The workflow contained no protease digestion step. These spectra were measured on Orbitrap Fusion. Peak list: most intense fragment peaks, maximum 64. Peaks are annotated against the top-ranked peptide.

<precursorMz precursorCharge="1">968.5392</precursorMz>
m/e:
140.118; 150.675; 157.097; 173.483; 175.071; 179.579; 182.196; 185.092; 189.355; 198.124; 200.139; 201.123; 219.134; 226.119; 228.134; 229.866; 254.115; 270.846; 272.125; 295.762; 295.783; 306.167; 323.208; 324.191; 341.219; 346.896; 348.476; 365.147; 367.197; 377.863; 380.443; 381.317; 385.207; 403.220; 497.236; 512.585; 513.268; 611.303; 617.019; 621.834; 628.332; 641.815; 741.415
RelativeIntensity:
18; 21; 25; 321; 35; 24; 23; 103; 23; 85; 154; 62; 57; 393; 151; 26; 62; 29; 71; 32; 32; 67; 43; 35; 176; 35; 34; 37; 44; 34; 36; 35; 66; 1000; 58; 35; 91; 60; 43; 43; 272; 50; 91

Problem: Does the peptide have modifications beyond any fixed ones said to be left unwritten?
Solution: No.

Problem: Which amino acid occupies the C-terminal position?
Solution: Leucine or isoleucine [L/I].

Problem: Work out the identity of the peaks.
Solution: int. PS-CO at 157.10; int. SS at 175.07; int. PS at 185.09; int. PQ-CO at 198.12; a2 at 200.14; y2-H2O at 201.12; y2 at 219.13; int. PQ at 226.12; b2 at 228.13; int. PSS-H2O at 254.12; int. PSS at 272.13; y3 at 306.17; b3 at 341.22; y4-H2O at 385.21; y4 at 403.22; int. PQPSS at 497.24; y5-H2O at 513.27; y6-NH3 at 611.30; y6 at 628.33; y7 at 741.42

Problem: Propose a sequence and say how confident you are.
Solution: NLLPQPSSI
Chance of being right: 99%

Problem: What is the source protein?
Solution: Zinc finger CCHC domain-containing protein 8 (ZCCHC8, Q6NZY4), residues 137 to 145.

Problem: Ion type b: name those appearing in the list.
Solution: b2 and b3.

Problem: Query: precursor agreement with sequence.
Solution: Referenced to the computed m/z of 968.5411, the error is -2.0 ppm.